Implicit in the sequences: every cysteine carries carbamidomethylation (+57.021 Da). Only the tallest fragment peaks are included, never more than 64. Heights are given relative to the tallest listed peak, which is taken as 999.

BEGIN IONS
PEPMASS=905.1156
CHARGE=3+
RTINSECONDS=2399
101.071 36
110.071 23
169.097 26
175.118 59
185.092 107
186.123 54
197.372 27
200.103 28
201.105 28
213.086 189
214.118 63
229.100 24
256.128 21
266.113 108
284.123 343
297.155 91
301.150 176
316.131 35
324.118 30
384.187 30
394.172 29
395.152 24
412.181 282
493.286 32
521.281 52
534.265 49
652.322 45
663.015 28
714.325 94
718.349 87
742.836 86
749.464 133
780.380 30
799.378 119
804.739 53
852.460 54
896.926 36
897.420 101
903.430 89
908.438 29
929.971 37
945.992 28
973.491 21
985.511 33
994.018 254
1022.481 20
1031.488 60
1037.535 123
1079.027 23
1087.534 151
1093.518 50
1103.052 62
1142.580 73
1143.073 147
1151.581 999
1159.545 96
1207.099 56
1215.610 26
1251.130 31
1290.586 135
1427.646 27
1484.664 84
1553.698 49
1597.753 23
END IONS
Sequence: DPAQPMSPGEATQSGARPADRYGLLK [high, 90%]
Modified residues: none
Formula: C115H185N35O39S
Calculated monoisotopic mass: 2712.3290 Da
Error: -1.5 ppm
Matched intensity: 64%
Backbone bonds with an ion: 8 of 25
Source protein: Myb-binding protein 1A (MYBBP1A, Q9BQG0)
Position in protein: 5-30
Organism: Homo sapiens
Measured neutral mass: 2712.325 Da
Residues whose order the peaks leave open: D1-P2, P8-E10, A11-D20, R21-K26
Peak assignments: 1151.581 is y(22) 2+, 284.123 is b(3), 412.181 is b(4), 994.018 is y(19) 2+, 213.086 is b(2), 301.150 is int(ATQ), 1143.073 is y(22)-NH3 2+, 749.464 is y(6), 1037.535 is y(20) 2+, 266.113 is b(3)-H2O, 185.092 is a(2), 297.155 is int(PAQ), 1142.580 is y(22)-H2O 2+, 1103.052 is y(21) 2+, 1207.099 is y(23)-NH3 2+, 852.460 is y(16) 2+, 101.071 is imm Q, 316.131 is int(PMS), 985.511 is y(19)-NH3 2+, 1251.130 is y(24) 2+, 384.187 is a(4), 394.172 is b(4)-H2O, 201.105 is int(PM-CO), 200.103 is int(AQ), 169.097 is int(PA), 1215.610 is y(23) 2+, 229.100 is int(PM), 395.152 is b(4)-NH3, 256.128 is a(3)
Probable second peptide in the scan: NVLGHMQQGGAPSPFDR (2+, m/z 905.94): 175.118 is y(1), 214.118 is b(2), 521.281 is b(5), 534.265 is y(4), 652.322 is b(6), 718.349 is y(6), 780.380 is b(7), 903.430 is y(9), 908.438 is b(8), 1022.481 is b(10), 1031.488 is y(10), 1093.518 is b(11), 1159.545 is y(11), 1290.586 is y(12), 1427.646 is y(13), 1484.664 is y(14), 1597.753 is y(15)

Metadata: The sample was obtained from Homo sapiens. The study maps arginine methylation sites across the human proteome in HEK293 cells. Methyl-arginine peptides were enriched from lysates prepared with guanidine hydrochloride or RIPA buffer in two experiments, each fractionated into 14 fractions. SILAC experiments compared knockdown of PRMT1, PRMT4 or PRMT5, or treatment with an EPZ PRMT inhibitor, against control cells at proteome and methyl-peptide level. Sample conditions: strain: HEK293; material: cells; extract: total proteome; method: SILAC labelling; fraction: 02. Proteolysis: trypsin. Peptides were fragmented with HCD.